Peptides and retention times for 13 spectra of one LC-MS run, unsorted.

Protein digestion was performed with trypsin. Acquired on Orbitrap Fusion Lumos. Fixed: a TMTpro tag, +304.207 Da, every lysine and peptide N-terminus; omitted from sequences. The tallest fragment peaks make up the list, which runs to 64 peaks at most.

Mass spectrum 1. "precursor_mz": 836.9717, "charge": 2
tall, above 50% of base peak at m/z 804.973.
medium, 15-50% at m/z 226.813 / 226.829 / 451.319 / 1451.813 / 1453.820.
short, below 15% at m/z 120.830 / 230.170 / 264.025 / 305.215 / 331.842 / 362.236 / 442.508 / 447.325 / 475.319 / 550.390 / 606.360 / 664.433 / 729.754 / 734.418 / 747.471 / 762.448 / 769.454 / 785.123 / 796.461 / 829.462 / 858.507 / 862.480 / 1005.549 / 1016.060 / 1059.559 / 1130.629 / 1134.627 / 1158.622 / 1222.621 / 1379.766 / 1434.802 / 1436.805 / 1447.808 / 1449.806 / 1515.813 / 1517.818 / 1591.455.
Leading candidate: GIMQQM[Oxidation]NVK 99%
Fragment matches: y1 at 451.32, y2 at 550.39, y3 at 664.43, b1 at 362.24, b2 at 475.32, b3 at 606.36, b4 at 734.42, b5 at 862.48, b8 at 1222.62, y4-CH4SO at 747.47, y7-CH4SO at 1134.63, b7-CH4SO at 1059.56, b8-CH4SO at 1158.62, a2 at 447.33, prec-CH4SO(2+) at 804.97, intact tag at 305.22
Retention time: 51.0 min

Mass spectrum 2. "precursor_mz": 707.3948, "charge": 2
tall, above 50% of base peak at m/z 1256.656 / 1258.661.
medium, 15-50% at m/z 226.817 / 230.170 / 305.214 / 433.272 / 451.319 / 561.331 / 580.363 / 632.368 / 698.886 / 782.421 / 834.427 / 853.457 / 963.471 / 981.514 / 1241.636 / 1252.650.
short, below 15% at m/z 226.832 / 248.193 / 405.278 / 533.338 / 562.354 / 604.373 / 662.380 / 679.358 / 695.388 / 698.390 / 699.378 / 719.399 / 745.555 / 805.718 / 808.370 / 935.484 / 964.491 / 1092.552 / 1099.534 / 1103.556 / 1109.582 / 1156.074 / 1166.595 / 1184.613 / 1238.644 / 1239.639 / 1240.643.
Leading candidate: QQASDEK 99%
Fragment matches: y1 at 451.32, y2 at 580.36, y3 at 695.39, y4 at 782.42, y5 at 853.46, y6 at 981.51, b1 at 433.27, b2 at 561.33, b3 at 632.37, b4 at 719.40, b5 at 834.43, b6 at 963.47, y2-H2O at 562.35, y6-NH3 at 964.49, a1 at 405.28, a2 at 533.34, a3 at 604.37, prec-H2O(2+) at 698.39, prec-NH3(2+) at 698.89, intact tag at 305.21
Retention time: 29.6 min

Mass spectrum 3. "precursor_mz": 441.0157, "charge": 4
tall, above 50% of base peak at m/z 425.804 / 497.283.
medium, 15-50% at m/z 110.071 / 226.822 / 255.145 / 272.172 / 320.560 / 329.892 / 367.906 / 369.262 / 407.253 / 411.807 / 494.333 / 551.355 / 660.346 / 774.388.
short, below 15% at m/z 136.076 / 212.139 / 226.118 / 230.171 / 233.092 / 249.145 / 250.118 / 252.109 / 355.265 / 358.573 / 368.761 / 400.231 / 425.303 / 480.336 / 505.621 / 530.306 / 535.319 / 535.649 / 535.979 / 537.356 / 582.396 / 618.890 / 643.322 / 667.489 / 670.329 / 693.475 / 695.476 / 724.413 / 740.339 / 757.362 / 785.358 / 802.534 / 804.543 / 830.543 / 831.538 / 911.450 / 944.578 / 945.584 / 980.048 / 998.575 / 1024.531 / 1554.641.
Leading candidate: KLHNYPQPR 99%
Fragment matches: y2 at 272.17, y3 at 400.23, y4 at 497.28, y4(2+) at 249.15, y5 at 660.35, y6 at 774.39, y7 at 911.45, y8 at 1024.53, b1(2+) at 369.26, b2(2+) at 425.80, b3(2+) at 494.33, b3(3+) at 329.89, b4(2+) at 551.36, b4(3+) at 367.91, y2-NH3 at 255.15, y5-NH3 at 643.32, y6-NH3 at 757.36, PQ internal at 226.12, HN internal at 252.11, imm(H) at 110.07, imm(Y) at 136.08
Retention time: 37.1 min

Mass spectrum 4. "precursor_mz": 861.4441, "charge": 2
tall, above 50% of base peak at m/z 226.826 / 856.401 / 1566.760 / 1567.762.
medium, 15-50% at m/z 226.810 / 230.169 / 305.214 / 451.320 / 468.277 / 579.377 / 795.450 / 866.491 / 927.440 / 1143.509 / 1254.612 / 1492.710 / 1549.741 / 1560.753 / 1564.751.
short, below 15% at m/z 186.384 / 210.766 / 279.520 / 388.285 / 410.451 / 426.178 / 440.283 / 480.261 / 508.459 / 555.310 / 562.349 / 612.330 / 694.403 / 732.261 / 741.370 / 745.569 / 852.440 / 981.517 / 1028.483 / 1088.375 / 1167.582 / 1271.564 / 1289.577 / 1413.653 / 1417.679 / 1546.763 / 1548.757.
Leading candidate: YSGEDATDQK 99%
Fragment matches: y1 at 451.32, y2 at 579.38, y3 at 694.40, y4 at 795.45, y5 at 866.49, y6 at 981.52, y8 at 1167.58, y9 at 1254.61, b1 at 468.28, b2 at 555.31, b3 at 612.33, b4 at 741.37, b5 at 856.40, b6 at 927.44, b7 at 1028.48, b8 at 1143.51, b9 at 1271.56, y2-NH3 at 562.35, a1 at 440.28, prec-H2O(2+) at 852.44, intact tag at 305.21
Retention time: 40.1 min

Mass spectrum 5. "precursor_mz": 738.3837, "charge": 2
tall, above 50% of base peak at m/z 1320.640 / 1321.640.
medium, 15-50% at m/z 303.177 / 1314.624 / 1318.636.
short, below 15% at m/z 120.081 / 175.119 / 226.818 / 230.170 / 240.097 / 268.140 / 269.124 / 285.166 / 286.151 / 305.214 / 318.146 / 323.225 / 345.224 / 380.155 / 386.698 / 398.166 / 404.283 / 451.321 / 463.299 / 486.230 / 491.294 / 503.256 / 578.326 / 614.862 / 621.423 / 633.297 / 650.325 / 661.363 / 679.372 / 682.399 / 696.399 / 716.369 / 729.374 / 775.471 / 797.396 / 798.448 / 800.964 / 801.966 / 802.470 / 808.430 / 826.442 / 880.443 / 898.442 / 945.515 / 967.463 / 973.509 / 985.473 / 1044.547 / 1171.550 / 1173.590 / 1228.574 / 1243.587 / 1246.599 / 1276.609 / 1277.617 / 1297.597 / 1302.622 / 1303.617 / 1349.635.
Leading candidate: WSTFFAEQR 99%
Fragment matches: y1 at 175.12, y2 at 303.18, y4 at 503.26, y5 at 650.33, y6 at 797.40, y7 at 898.44, y8 at 985.47, b1 at 491.29, b2 at 578.33, b3 at 679.37, b4 at 826.44, b5 at 973.51, b6 at 1044.55, b7 at 1173.59, y2-H2O at 285.17, y2-NH3 at 286.15, y4-NH3 at 486.23, y5-NH3 at 633.30, y8-H2O at 967.46, b3-H2O at 661.36, b4-H2O at 808.43, a1 at 463.30, a4 at 798.45, a5 at 945.52, prec-H2O(2+) at 729.37, imm(F) at 120.08, intact tag at 305.21
Retention time: 78.7 min

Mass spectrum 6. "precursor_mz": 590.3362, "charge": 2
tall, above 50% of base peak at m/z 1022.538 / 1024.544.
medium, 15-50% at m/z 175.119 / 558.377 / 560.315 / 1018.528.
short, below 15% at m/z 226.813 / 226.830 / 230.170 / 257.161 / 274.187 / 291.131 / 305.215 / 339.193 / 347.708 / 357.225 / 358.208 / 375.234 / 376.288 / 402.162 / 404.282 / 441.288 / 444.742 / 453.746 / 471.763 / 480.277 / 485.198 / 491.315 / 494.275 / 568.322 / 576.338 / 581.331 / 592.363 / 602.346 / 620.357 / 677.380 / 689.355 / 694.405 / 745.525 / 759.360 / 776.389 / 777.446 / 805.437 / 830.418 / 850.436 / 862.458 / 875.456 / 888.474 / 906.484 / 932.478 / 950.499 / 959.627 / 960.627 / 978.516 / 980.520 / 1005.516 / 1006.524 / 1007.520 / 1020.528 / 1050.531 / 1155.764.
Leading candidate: VSEGQTVR 99%
Fragment matches: y1 at 175.12, y2 at 274.19, y3 at 375.23, y5 at 560.32, y6 at 689.36, y7 at 776.39, b1 at 404.28, b2 at 491.32, b3 at 620.36, b4 at 677.38, b5 at 805.44, b6 at 906.48, y2-NH3 at 257.16, y3-H2O at 357.23, y3-NH3 at 358.21, y7-NH3 at 759.36, b3-H2O at 602.35, b6-H2O at 888.47, a1 at 376.29, a3 at 592.36, a5 at 777.45, prec-H2O(2+) at 581.33, SEGQ internal at 402.16, intact tag at 305.22
Retention time: 31.6 min

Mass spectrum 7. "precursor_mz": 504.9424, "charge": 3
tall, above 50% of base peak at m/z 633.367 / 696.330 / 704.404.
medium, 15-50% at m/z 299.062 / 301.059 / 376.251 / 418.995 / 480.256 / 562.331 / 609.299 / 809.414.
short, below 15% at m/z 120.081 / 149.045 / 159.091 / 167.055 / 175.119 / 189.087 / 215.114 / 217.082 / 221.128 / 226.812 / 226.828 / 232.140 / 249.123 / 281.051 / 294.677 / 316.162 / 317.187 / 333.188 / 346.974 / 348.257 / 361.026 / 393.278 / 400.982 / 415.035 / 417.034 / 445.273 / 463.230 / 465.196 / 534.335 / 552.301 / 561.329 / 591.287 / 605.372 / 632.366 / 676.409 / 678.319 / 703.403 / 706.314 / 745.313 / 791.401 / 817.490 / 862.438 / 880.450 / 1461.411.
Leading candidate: AWAALSEFTGR 99%
Fragment matches: y1 at 175.12, y2 at 232.14, y3 at 333.19, y4 at 480.26, y5 at 609.30, y6 at 696.33, y7 at 809.41, y8 at 880.45, b1 at 376.25, b2 at 562.33, b3 at 633.37, b4 at 704.40, b5 at 817.49, y2-NH3 at 215.11, y3-NH3 at 316.16, y4-NH3 at 463.23, y5-H2O at 591.29, y6-H2O at 678.32, y7-H2O at 791.40, y8-H2O at 862.44, a1 at 348.26, a2 at 534.34, a3 at 605.37, a4 at 676.41, SE-CO internal at 189.09, SE internal at 217.08, FT-CO internal at 221.13, FT internal at 249.12, SEFT internal at 465.20, imm(F) at 120.08, imm(W) at 159.09
Retention time: 84.2 min

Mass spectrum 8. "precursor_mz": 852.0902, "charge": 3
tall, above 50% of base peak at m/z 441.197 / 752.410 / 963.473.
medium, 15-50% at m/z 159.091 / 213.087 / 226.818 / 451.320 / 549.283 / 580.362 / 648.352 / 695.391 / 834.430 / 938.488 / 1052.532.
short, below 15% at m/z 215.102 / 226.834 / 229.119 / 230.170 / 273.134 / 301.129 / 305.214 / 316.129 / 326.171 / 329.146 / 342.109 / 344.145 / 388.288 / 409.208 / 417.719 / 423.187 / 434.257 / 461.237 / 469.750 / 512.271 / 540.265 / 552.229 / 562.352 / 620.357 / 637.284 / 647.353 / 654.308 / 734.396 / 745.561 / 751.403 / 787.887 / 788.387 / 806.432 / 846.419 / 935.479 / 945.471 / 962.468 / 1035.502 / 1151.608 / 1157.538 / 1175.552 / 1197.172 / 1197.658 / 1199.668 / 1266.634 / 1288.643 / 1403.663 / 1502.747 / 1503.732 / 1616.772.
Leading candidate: EDVWEPDLDVNWGDEK 99%
Fragment matches: y1 at 451.32, y2 at 580.36, y3 at 695.39, y4 at 752.41, y5 at 938.49, y5(2+) at 469.75, y6 at 1052.53, y7 at 1151.61, y8 at 1266.63, b1 at 434.26, b2 at 549.28, b3 at 648.35, b4 at 834.43, b5 at 963.47, b7 at 1175.55, b8 at 1288.64, b9 at 1403.66, b11 at 1616.77, y2-H2O at 562.35, y4-H2O at 734.40, y5-NH3(2+) at 461.24, y6-NH3 at 1035.50, y11-NH3(2+) at 787.89, b5-H2O at 945.47, b7-H2O at 1157.54, a3 at 620.36, a4 at 806.43, a5 at 935.48, prec-NH3(3+) at 846.42, PD internal at 213.09, DV internal at 215.10, DL internal at 229.12, NW-CO internal at 273.13, NW internal at 301.13, WE internal at 316.13, PDL internal at 326.17, DVN internal at 329.15, DLD internal at 344.15, PDLD internal at 441.20, PDLDV internal at 540.27, PDLDVN internal at 654.31, imm(W) at 159.09, intact tag at 305.21, y11-NH3(2+)+i at 788.39
Retention time: 84.0 min

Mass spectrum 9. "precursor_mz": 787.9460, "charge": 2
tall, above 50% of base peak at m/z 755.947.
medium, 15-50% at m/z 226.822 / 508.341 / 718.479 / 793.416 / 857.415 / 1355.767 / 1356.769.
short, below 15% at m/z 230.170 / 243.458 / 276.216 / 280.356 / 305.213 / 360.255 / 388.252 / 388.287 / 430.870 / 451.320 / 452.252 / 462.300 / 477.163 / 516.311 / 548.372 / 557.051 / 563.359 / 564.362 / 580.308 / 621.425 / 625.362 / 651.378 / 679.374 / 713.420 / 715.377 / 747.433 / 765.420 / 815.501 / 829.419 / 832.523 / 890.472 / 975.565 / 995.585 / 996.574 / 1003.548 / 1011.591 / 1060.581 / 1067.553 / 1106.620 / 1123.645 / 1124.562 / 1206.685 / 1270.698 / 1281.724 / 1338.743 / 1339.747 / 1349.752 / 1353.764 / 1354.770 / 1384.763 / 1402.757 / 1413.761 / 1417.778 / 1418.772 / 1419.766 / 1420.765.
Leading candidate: M[Oxidation]QYNPLGK 99%
Fragment matches: y1 at 451.32, y2 at 508.34, y3 at 621.43, y4 at 718.48, y5 at 832.52, y6 at 995.59, y7 at 1123.65, b1 at 452.25, b2 at 580.31, b4 at 857.42, b6 at 1067.55, y5-NH3 at 815.50, y7-NH3 at 1106.62, b2-CH4SO at 516.31, b3-CH4SO at 679.37, b4-CH4SO at 793.42, b5-CH4SO at 890.47, b6-CH4SO at 1003.55, b7-CH4SO at 1060.58, a3 at 715.38, a4 at 829.42, prec-CH4SO(2+) at 755.95, intact tag at 305.21
Retention time: 55.8 min

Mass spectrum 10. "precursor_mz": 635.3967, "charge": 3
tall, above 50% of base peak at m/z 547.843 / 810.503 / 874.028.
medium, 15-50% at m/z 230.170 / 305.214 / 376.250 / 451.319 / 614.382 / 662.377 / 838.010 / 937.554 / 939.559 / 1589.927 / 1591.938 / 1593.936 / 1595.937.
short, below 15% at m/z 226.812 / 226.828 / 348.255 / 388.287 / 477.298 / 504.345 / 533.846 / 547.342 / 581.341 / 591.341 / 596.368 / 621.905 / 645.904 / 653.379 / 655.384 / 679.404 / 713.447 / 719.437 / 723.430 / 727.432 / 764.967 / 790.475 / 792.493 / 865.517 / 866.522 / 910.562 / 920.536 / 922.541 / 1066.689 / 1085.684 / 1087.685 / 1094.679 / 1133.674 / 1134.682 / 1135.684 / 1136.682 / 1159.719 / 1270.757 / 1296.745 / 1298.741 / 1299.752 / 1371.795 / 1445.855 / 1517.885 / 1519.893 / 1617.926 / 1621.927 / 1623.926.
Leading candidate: ATNAKPVYK 99%
Fragment matches: y1 at 451.32, y2 at 614.38, y3 at 713.45, y4 at 810.50, y5(2+) at 621.91, y8(2+) at 764.97, b1 at 376.25, b2 at 477.30, b3 at 591.34, b4 at 662.38, b5 at 1094.68, b5(2+) at 547.84, b6(2+) at 596.37, b7(2+) at 645.90, b8(2+) at 727.43, y4-H2O at 792.49, a1 at 348.26, a5 at 1066.69, AK internal at 504.35, TNAK internal at 719.44, intact tag at 305.21
Retention time: 46.7 min

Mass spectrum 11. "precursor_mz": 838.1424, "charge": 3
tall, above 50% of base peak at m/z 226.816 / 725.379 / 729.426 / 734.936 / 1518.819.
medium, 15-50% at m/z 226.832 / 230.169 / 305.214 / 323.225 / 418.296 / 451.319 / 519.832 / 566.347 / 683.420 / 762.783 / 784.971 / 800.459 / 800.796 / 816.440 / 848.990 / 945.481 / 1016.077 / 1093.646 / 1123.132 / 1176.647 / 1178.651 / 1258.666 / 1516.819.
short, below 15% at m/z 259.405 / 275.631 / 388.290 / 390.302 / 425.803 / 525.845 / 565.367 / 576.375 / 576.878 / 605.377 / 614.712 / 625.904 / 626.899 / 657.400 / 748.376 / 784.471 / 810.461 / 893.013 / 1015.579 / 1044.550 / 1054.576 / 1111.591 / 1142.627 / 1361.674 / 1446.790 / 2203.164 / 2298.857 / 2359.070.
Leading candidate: LKGMLTTDVESYDK 99%
Fragment matches: y1 at 451.32, y2 at 566.35, y4 at 816.44, y5 at 945.48, y6 at 1044.55, y9 at 1361.67, b1 at 418.30, b2(2+) at 425.80, b4(2+) at 519.83, b5(2+) at 576.38, b6(2+) at 626.90, b8(2+) at 734.94, b9(2+) at 784.47, b10(2+) at 848.99, a1 at 390.30, intact tag at 305.21, b5(2+)+i at 576.88, b9(2+)+i at 784.97
Retention time: 75.0 min

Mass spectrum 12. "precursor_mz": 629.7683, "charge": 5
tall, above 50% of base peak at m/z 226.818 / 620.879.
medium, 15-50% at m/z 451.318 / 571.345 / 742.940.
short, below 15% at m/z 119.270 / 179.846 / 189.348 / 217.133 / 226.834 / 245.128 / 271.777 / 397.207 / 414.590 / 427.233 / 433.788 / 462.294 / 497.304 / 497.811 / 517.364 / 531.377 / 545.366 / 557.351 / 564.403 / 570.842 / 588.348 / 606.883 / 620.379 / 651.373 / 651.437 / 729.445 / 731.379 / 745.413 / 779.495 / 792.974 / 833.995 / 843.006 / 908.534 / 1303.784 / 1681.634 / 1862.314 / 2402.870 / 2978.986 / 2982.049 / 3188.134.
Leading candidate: KEGAFVPFVTLGDPGIEQSLK 99%
Fragment matches: y1 at 451.32, y2 at 564.40, y3 at 651.44, y4 at 779.50, y5 at 908.53, y8(2+) at 588.35, b2(2+) at 433.79, b3(2+) at 462.29, b4(2+) at 497.81, b5(2+) at 571.35, b6(2+) at 620.88, b8(2+) at 742.94, b10(2+) at 843.01, b10-H2O(2+) at 834.00, PF-CO internal at 217.13, PF internal at 245.13, PGIE internal at 397.21
Retention time: 87.2 min

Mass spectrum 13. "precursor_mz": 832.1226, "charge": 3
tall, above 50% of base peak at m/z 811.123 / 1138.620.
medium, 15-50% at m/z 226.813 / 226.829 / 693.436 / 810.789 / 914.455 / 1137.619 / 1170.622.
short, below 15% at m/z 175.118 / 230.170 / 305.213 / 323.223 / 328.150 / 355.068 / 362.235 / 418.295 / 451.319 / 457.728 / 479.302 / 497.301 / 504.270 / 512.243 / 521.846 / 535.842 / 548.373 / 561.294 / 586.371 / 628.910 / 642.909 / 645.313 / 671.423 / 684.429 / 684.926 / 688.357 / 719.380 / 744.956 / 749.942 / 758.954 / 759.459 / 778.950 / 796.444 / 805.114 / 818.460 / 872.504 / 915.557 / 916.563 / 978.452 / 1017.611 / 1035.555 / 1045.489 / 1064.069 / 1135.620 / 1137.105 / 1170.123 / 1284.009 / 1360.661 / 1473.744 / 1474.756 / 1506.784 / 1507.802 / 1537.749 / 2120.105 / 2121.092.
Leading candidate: GYKLTLTMPETM[Oxidation]SIER 99%
Fragment matches: y1 at 175.12, y4 at 504.27, y8 at 978.45, y13 at 1537.75, b1 at 362.24, b3(2+) at 479.30, b4(2+) at 535.84, b5(2+) at 586.37, b6(2+) at 642.91, b7(2+) at 693.44, b8(2+) at 758.95, y6-CH4SO at 688.36, y8-CH4SO at 914.46, y9-CH4SO at 1045.49, b7-H2O(2+) at 684.43, b7-NH3(2+) at 684.93, b8-H2O(2+) at 749.94, a2 at 497.30, prec-CH4SO(3+) at 810.79, intact tag at 305.21, b8(2+)+i at 759.46, prec-CH4SO(3+)+i at 811.12
Retention time: 71.8 min